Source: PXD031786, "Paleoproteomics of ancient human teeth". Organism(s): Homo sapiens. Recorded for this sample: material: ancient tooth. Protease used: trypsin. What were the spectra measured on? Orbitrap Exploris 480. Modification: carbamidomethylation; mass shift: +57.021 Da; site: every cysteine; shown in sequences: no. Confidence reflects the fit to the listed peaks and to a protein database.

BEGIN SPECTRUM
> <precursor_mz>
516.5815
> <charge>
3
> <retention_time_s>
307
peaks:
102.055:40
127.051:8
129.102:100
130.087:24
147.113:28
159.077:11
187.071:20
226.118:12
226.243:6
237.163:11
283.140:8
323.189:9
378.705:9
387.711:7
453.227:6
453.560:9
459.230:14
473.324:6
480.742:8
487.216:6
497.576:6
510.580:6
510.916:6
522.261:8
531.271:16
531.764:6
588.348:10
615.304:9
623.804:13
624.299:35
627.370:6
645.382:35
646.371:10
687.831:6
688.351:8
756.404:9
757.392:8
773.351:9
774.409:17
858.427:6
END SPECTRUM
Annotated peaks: 129.102 y1-18, 102.055 immonium E, 624.299 y12^2, 147.113 y1, 130.087 y1-17, 187.071 internal GE, 774.409 y7, 531.271 y10^2, 459.230 y13^3, 159.077 internal TG, 237.163 y4^2, 588.348 y5, 323.189 y6^2, 756.404 y7-18, 378.705 y7-18^2, 688.351 y13^2, 757.392 y7-17, 283.140 b3-18, 480.742 y9^2, 522.261 y10-18^2, 387.711 y7^2, 510.916 precursor-17^3, 627.370 y6-18, 487.216 b5, 473.324 y4, 497.576 y14^3, 510.580 precursor-18^3
ID: GDKGETGEQ[+0.9840]GDRGIK, high
Modified residues: deamidation on Q9
Theoretical neutral mass: 1546.7223 Da
Protein: Collagen alpha-1(I) chain (COL1A1, P02452)
Neutral mass: 1546.723 Da